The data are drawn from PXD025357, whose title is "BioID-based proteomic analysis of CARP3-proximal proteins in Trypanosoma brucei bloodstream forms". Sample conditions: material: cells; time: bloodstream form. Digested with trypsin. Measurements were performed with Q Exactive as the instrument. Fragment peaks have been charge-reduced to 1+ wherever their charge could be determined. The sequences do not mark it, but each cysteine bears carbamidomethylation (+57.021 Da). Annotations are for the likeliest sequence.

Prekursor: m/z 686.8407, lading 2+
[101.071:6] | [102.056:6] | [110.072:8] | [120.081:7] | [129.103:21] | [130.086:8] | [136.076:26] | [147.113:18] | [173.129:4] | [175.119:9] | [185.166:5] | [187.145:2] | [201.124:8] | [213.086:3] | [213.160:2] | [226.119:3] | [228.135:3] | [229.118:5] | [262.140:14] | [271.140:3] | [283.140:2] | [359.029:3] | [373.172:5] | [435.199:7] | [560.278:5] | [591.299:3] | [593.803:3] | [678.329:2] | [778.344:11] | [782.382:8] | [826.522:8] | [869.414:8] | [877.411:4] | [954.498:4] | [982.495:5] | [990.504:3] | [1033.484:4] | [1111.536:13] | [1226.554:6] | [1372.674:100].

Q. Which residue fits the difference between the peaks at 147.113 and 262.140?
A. That is a gap of 115.027, so it matches aspartate (D) (residue mass 115.027).

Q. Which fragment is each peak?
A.
ion	m/z
y1+	147.113
y2+	262.140
y5+	591.299
b3+	435.199
b6+	782.382
b7+	869.414
b8+	982.495
b9+	1111.536
b10+	1226.554
y1-H2O+	129.103
y1-NH3+	130.086
y3-H2O+	373.172
a8+	954.498
p-NH3++	678.329
p+	1372.674
immonium E	102.056
immonium Y	136.076

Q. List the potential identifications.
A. {"RYDYLASLEDK": "99%"}

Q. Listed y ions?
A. y1, y2 and y5.